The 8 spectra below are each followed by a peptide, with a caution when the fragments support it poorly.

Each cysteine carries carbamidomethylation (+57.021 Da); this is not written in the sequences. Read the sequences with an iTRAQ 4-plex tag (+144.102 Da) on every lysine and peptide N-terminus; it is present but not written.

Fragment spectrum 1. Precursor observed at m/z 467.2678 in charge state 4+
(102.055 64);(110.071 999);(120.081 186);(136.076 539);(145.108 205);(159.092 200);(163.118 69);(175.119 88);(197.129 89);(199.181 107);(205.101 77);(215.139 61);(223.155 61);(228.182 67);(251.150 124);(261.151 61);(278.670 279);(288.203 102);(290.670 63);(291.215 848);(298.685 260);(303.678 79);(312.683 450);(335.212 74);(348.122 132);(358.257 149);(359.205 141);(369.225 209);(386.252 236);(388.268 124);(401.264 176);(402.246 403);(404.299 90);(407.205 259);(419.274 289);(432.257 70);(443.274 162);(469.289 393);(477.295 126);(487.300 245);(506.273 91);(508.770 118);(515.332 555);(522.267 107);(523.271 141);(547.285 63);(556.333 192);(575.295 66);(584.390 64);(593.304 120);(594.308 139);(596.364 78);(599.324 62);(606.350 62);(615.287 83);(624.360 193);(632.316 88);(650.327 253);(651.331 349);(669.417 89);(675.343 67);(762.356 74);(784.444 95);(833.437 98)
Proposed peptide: AGLTHIITMDLHQK [tentative]; else AGLTHLITMDLHQK [tentative]
Peak assignments (first sequence):
(102.055 64) "?";(110.071 999) "imm H";(120.081 186) "?";(136.076 539) "?";(145.108 205) "cleaved tag";(159.092 200) "?";(163.118 69) "?";(175.119 88) "?";(197.129 89) "internal LT-H2O";(199.181 107) "?";(205.101 77) "?";(215.139 61) "internal LT";(223.155 61) "internal HI-CO";(228.182 67) "?";(251.150 124) "internal HI";(261.151 61) "?";(278.670 279) "y3 2+";(288.203 102) "?";(290.670 63) "?";(291.215 848) "y1";(298.685 260) "?";(303.678 79) "b5-H2O 2+";(312.683 450) "b5 2+";(335.212 74) "y4 2+";(348.122 132) "internal TMD";(358.257 149) "a3";(359.205 141) "?";(369.225 209) "b6 2+";(386.252 236) "b3";(388.268 124) "?";(401.264 176) "y2-H2O";(402.246 403) "y2-NH3";(404.299 90) "?";(407.205 259) "?";(419.274 289) "y2";(432.257 70) "?";(443.274 162) "?";(469.289 393) "b4-H2O";(477.295 126) "?";(487.300 245) "b4";(506.273 91) "?";(508.770 118) "y7 2+";(515.332 555) "?";(522.267 107) "?";(523.271 141) "?";(547.285 63) "?";(556.333 192) "y3";(575.295 66) "?";(584.390 64) "?";(593.304 120) "?";(594.308 139) "?";(596.364 78) "a5";(599.324 62) "b10 2+";(606.350 62) "b5-H2O";(615.287 83) "?";(624.360 193) "b5";(632.316 88) "?";(650.327 253) "?";(651.331 349) "?";(669.417 89) "y4";(675.343 67) "?";(762.356 74) "?";(784.444 95) "y5";(833.437 98) "?"

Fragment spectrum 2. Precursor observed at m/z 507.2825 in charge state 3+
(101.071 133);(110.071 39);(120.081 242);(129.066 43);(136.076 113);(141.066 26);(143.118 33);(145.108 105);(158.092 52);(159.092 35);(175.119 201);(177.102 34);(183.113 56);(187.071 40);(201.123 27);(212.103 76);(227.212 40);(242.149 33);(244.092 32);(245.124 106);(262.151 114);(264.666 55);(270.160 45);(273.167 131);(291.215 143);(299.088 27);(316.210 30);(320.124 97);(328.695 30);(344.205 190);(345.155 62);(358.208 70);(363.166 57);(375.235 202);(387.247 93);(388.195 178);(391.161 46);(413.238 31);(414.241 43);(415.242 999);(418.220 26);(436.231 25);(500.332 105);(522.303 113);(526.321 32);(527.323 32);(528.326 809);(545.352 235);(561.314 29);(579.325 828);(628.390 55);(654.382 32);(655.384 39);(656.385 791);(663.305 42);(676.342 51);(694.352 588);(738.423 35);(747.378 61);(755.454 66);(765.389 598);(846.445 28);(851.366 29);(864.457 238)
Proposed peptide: QAALQVADGFISR [confident]
Peak assignments:
(101.071 133) "imm Q";(110.071 39) "?";(120.081 242) "imm F";(129.066 43) "?";(136.076 113) "?";(141.066 26) "?";(143.118 33) "?";(145.108 105) "cleaved tag";(158.092 52) "y1-NH3";(159.092 35) "?";(175.119 201) "y1";(177.102 34) "?";(183.113 56) "internal IS-H2O";(187.071 40) "internal AD";(201.123 27) "internal IS";(212.103 76) "?";(227.212 40) "?";(242.149 33) "internal LQ";(244.092 32) "internal ADG";(245.124 106) "y2-NH3";(262.151 114) "y2";(264.666 55) "?";(270.160 45) "?";(273.167 131) "b1";(291.215 143) "?";(299.088 27) "?";(316.210 30) "a2";(320.124 97) "internal DGF";(328.695 30) "?";(344.205 190) "b2";(345.155 62) "?";(358.208 70) "y3-NH3";(363.166 57) "?";(375.235 202) "y3";(387.247 93) "a3";(388.195 178) "?";(391.161 46) "internal ADGF";(413.238 31) "?";(414.241 43) "?";(415.242 999) "b3";(418.220 26) "?";(436.231 25) "?";(500.332 105) "a4";(522.303 113) "y4";(526.321 32) "?";(527.323 32) "?";(528.326 809) "b4";(545.352 235) "?";(561.314 29) "y5-H2O";(579.325 828) "y5";(628.390 55) "a5";(654.382 32) "?";(655.384 39) "?";(656.385 791) "b5";(663.305 42) "?";(676.342 51) "y6-H2O";(694.352 588) "y6";(738.423 35) "b6-NH3";(747.378 61) "y7-H2O";(755.454 66) "b6";(765.389 598) "y7";(846.445 28) "y8-H2O";(851.366 29) "?";(864.457 238) "y8"

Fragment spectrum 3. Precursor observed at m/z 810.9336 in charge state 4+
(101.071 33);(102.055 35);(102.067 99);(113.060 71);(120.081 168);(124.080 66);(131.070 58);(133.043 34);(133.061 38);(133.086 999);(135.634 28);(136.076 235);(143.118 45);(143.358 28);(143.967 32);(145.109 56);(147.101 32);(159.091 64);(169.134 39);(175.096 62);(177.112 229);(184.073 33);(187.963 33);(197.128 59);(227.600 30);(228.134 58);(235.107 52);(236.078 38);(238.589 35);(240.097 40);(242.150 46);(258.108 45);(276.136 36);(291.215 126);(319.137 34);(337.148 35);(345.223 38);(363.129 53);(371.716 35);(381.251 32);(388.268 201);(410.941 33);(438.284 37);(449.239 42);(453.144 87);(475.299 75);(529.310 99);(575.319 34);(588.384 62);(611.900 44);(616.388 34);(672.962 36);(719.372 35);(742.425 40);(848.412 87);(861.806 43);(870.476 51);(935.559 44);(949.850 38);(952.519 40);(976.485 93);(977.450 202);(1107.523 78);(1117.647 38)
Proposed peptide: AALEFQDGMYANLGIGIPVLASNYISPK [fairly confident]
Peak assignments:
(101.071 33) "imm Q";(102.055 35) "imm E";(102.067 99) "?";(113.060 71) "?";(120.081 168) "imm F";(124.080 66) "?";(131.070 58) "?";(133.043 34) "?";(133.061 38) "?";(133.086 999) "?";(135.634 28) "?";(136.076 235) "imm Y";(143.118 45) "?";(143.358 28) "?";(143.967 32) "?";(145.109 56) "cleaved tag";(147.101 32) "?";(159.091 64) "?";(169.134 39) "?";(175.096 62) "?";(177.112 229) "?";(184.073 33) "?";(187.963 33) "?";(197.128 59) "?";(227.600 30) "?";(228.134 58) "internal GIG";(235.107 52) "?";(236.078 38) "?";(238.589 35) "?";(240.097 40) "?";(242.150 46) "?";(258.108 45) "?";(276.136 36) "?";(291.215 126) "y1";(319.137 34) "?";(337.148 35) "?";(345.223 38) "?";(363.129 53) "?";(371.716 35) "?";(381.251 32) "internal IGIP";(388.268 201) "y2";(410.941 33) "?";(438.284 37) "?";(449.239 42) "?";(453.144 87) "?";(475.299 75) "y3";(529.310 99) "b4";(575.319 34) "?";(588.384 62) "y4";(611.900 44) "?";(616.388 34) "?";(672.962 36) "?";(719.372 35) "?";(742.425 40) "?";(848.412 87) "?";(861.806 43) "?";(870.476 51) "?";(935.559 44) "?";(949.850 38) "?";(952.519 40) "y7";(976.485 93) "b8";(977.450 202) "?";(1107.523 78) "b9";(1117.647 38) "?"

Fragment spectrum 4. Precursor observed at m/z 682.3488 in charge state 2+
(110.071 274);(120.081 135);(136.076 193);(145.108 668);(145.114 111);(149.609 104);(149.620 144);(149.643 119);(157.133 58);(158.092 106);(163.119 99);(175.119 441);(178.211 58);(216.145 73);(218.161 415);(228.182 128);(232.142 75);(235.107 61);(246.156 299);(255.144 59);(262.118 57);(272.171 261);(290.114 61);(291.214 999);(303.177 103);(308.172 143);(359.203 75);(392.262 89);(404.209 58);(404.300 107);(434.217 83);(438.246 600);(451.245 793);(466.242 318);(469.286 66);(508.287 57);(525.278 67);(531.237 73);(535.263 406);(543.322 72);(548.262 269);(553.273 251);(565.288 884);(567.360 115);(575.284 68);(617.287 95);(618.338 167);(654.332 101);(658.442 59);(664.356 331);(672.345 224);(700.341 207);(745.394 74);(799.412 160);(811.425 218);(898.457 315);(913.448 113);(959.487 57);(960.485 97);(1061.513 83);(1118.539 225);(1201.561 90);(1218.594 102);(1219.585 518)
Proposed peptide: TGYSFVNCK [confident]
Peak assignments:
(110.071 274) "?";(120.081 135) "imm F";(136.076 193) "imm Y";(145.108 668) "cleaved tag";(145.114 111) "?";(149.609 104) "?";(149.620 144) "?";(149.643 119) "?";(157.133 58) "?";(158.092 106) "?";(163.119 99) "?";(175.119 441) "?";(178.211 58) "?";(216.145 73) "?";(218.161 415) "a1";(228.182 128) "?";(232.142 75) "?";(235.107 61) "internal SF";(246.156 299) "b1";(255.144 59) "?";(262.118 57) "?";(272.171 261) "?";(290.114 61) "?";(291.214 999) "y1";(303.177 103) "b2";(308.172 143) "?";(359.203 75) "?";(392.262 89) "?";(404.209 58) "?";(404.300 107) "?";(434.217 83) "y2-NH3";(438.246 600) "a3";(451.245 793) "y2";(466.242 318) "b3";(469.286 66) "?";(508.287 57) "?";(525.278 67) "a4";(531.237 73) "?";(535.263 406) "b4-H2O";(543.322 72) "?";(548.262 269) "y3-NH3";(553.273 251) "b4";(565.288 884) "y3";(567.360 115) "?";(575.284 68) "?";(617.287 95) "?";(618.338 167) "?";(654.332 101) "?";(658.442 59) "?";(664.356 331) "y4";(672.345 224) "a5";(700.341 207) "b5";(745.394 74) "?";(799.412 160) "b6";(811.425 218) "y5";(898.457 315) "y6";(913.448 113) "b7";(959.487 57) "?";(960.485 97) "?";(1061.513 83) "y7";(1118.539 225) "y8";(1201.561 90) "?";(1218.594 102) "?";(1219.585 518) "?"

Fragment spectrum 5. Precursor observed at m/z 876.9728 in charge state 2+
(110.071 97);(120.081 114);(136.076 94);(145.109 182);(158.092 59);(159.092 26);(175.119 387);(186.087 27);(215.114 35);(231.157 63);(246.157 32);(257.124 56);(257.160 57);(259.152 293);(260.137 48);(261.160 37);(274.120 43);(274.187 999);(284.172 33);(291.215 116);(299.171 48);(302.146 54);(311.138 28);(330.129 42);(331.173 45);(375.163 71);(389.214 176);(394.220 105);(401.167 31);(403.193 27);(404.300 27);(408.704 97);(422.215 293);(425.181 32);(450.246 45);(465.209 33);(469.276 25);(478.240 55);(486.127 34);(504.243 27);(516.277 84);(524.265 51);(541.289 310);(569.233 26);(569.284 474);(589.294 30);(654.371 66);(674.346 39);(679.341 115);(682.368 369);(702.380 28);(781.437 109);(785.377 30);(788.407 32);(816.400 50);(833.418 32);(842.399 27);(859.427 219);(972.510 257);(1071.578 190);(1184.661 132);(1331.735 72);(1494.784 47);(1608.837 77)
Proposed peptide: NYFLVIGQAVDDVR [confident]
Peak assignments:
(110.071 97) "?";(120.081 114) "imm F";(136.076 94) "imm Y";(145.109 182) "cleaved tag";(158.092 59) "y1-NH3";(159.092 26) "?";(175.119 387) "y1";(186.087 27) "internal GQ";(215.114 35) "?";(231.157 63) "a1";(246.157 32) "?";(257.124 56) "internal GQA";(257.160 57) "y2-NH3";(259.152 293) "b1";(260.137 48) "?";(261.160 37) "internal FL";(274.120 43) "?";(274.187 999) "y2";(284.172 33) "?";(291.215 116) "?";(299.171 48) "internal IGQ";(302.146 54) "?";(311.138 28) "internal YF";(330.129 42) "internal VDD";(331.173 45) "?";(375.163 71) "?";(389.214 176) "y3";(394.220 105) "a2";(401.167 31) "internal AVDD";(403.193 27) "?";(404.300 27) "?";(408.704 97) "?";(422.215 293) "b2";(425.181 32) "?";(450.246 45) "?";(465.209 33) "?";(469.276 25) "?";(478.240 55) "?";(486.127 34) "?";(504.243 27) "y4";(516.277 84) "?";(524.265 51) "?";(541.289 310) "a3";(569.233 26) "?";(569.284 474) "b3";(589.294 30) "?";(654.371 66) "a4";(674.346 39) "y6";(679.341 115) "?";(682.368 369) "b4";(702.380 28) "?";(781.437 109) "b5";(785.377 30) "y7-NH3";(788.407 32) "?";(816.400 50) "?";(833.418 32) "?";(842.399 27) "y8-NH3";(859.427 219) "y8";(972.510 257) "y9";(1071.578 190) "y10";(1184.661 132) "y11";(1331.735 72) "y12";(1494.784 47) "y13";(1608.837 77) "?"

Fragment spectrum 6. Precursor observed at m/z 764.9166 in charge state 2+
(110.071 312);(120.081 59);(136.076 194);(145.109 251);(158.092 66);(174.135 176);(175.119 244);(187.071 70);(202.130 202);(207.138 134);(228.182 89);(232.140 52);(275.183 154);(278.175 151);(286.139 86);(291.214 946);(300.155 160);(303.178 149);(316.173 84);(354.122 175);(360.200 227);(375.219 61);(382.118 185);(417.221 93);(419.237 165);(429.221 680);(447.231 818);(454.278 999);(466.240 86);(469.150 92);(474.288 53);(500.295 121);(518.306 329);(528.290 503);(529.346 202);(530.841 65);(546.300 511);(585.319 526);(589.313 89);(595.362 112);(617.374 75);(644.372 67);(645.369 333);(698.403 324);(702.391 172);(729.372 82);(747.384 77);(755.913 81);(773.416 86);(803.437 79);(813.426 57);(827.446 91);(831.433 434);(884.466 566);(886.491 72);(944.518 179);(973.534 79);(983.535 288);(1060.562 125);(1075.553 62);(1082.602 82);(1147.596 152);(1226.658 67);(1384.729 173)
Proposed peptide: GTGSVVGELMYK [confident]
Peak assignments:
(110.071 312) "?";(120.081 59) "?";(136.076 194) "imm Y";(145.109 251) "cleaved tag";(158.092 66) "?";(174.135 176) "a1";(175.119 244) "?";(187.071 70) "internal GE";(202.130 202) "b1";(207.138 134) "?";(228.182 89) "?";(232.140 52) "?";(275.183 154) "a2";(278.175 151) "?";(286.139 86) "internal VGE";(291.214 946) "y1";(300.155 160) "internal GEL";(303.178 149) "b2";(316.173 84) "?";(354.122 175) "?";(360.200 227) "b3";(375.219 61) "?";(382.118 185) "?";(417.221 93) "?";(419.237 165) "a4";(429.221 680) "b4-H2O";(447.231 818) "b4";(454.278 999) "y2";(466.240 86) "?";(469.150 92) "?";(474.288 53) "?";(500.295 121) "?";(518.306 329) "a5";(528.290 503) "b5-H2O";(529.346 202) "?";(530.841 65) "?";(546.300 511) "b5";(585.319 526) "y3";(589.313 89) "?";(595.362 112) "?";(617.374 75) "a6";(644.372 67) "?";(645.369 333) "b6";(698.403 324) "y4";(702.391 172) "b7";(729.372 82) "?";(747.384 77) "?";(755.913 81) "p-H2O 2+";(773.416 86) "?";(803.437 79) "a8";(813.426 57) "b8-H2O";(827.446 91) "y5";(831.433 434) "b8";(884.466 566) "y6";(886.491 72) "?";(944.518 179) "b9";(973.534 79) "?";(983.535 288) "y7";(1060.562 125) "?";(1075.553 62) "b10";(1082.602 82) "y8";(1147.596 152) "?";(1226.658 67) "y10";(1384.729 173) "?"

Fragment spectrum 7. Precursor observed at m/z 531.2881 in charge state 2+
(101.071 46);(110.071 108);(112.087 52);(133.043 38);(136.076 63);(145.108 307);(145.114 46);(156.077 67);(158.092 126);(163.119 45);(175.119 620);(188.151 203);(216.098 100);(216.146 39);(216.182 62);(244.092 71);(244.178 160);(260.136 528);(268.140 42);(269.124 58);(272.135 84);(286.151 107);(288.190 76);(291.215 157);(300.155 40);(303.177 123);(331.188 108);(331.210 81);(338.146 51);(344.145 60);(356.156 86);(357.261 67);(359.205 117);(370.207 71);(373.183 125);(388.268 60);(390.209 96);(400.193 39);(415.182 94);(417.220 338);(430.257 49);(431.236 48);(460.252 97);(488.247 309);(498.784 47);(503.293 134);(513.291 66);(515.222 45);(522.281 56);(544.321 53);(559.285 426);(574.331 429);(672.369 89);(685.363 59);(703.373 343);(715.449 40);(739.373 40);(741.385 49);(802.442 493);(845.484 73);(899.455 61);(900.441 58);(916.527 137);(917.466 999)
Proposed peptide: DVEALSQR [confident]
Peak assignments:
(101.071 46) "imm Q";(110.071 108) "?";(112.087 52) "imm R-NH3";(133.043 38) "?";(136.076 63) "?";(145.108 307) "cleaved tag";(145.114 46) "?";(156.077 67) "?";(158.092 126) "y1-NH3";(163.119 45) "?";(175.119 620) "y1";(188.151 203) "?";(216.098 100) "internal SQ";(216.146 39) "?";(216.182 62) "?";(244.092 71) "?";(244.178 160) "?";(260.136 528) "b1";(268.140 42) "?";(269.124 58) "?";(272.135 84) "?";(286.151 107) "y2-NH3";(288.190 76) "?";(291.215 157) "?";(300.155 40) "internal VEA";(303.177 123) "y2";(331.188 108) "?";(331.210 81) "a2";(338.146 51) "?";(344.145 60) "?";(356.156 86) "?";(357.261 67) "?";(359.205 117) "b2";(370.207 71) "?";(373.183 125) "y3-NH3";(388.268 60) "?";(390.209 96) "y3";(400.193 39) "?";(415.182 94) "?";(417.220 338) "?";(430.257 49) "?";(431.236 48) "?";(460.252 97) "a3";(488.247 309) "b3";(498.784 47) "?";(503.293 134) "y4";(513.291 66) "?";(515.222 45) "?";(522.281 56) "p-H2O 2+";(544.321 53) "?";(559.285 426) "b4";(574.331 429) "y5";(672.369 89) "b5";(685.363 59) "y6-H2O";(703.373 343) "y6";(715.449 40) "?";(739.373 40) "?";(741.385 49) "b6-H2O";(802.442 493) "y7";(845.484 73) "?";(899.455 61) "?";(900.441 58) "?";(916.527 137) "?";(917.466 999) "?"

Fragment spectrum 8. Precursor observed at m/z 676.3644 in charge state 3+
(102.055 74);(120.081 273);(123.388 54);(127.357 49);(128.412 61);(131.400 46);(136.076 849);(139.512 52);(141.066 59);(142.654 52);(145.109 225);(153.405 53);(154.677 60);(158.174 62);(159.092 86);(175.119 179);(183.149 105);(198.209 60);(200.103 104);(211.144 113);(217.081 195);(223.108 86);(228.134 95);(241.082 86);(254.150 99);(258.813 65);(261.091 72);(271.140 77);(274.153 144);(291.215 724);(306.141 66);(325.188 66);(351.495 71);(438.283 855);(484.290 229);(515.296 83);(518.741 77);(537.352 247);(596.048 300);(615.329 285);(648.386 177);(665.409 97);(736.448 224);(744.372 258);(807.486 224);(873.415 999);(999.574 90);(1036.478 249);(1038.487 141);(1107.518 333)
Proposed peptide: EPLMEEYAIAAQVFK [confident]
Peak assignments:
(102.055 74) "imm E";(120.081 273) "imm F";(123.388 54) "?";(127.357 49) "?";(128.412 61) "?";(131.400 46) "?";(136.076 849) "imm Y";(139.512 52) "?";(141.066 59) "?";(142.654 52) "?";(145.109 225) "cleaved tag";(153.405 53) "?";(154.677 60) "?";(158.174 62) "?";(159.092 86) "?";(175.119 179) "?";(183.149 105) "internal PL-CO";(198.209 60) "?";(200.103 104) "internal AQ";(211.144 113) "internal PL";(217.081 195) "?";(223.108 86) "?";(228.134 95) "internal QV";(241.082 86) "?";(254.150 99) "?";(258.813 65) "?";(261.091 72) "internal ME";(271.140 77) "internal AAQ";(274.153 144) "b1";(291.215 724) "y1";(306.141 66) "?";(325.188 66) "?";(351.495 71) "?";(438.283 855) "y2";(484.290 229) "b3";(515.296 83) "?";(518.741 77) "?";(537.352 247) "y3";(596.048 300) "?";(615.329 285) "b4";(648.386 177) "y4-NH3";(665.409 97) "y4";(736.448 224) "y5";(744.372 258) "b5";(807.486 224) "y6";(873.415 999) "b6";(999.574 90) "?";(1036.478 249) "b7";(1038.487 141) "?";(1107.518 333) "b8"

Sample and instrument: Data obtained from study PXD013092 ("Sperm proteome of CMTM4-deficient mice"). The sample was sourced from Mus musculus. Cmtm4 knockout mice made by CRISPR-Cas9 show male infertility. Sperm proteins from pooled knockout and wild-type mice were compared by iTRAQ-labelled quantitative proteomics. The sample: material: sperm; itraq mix: Cmtm4 knockout and wild type. The sample was digested using trypsin. The instrument used was Q Exactive.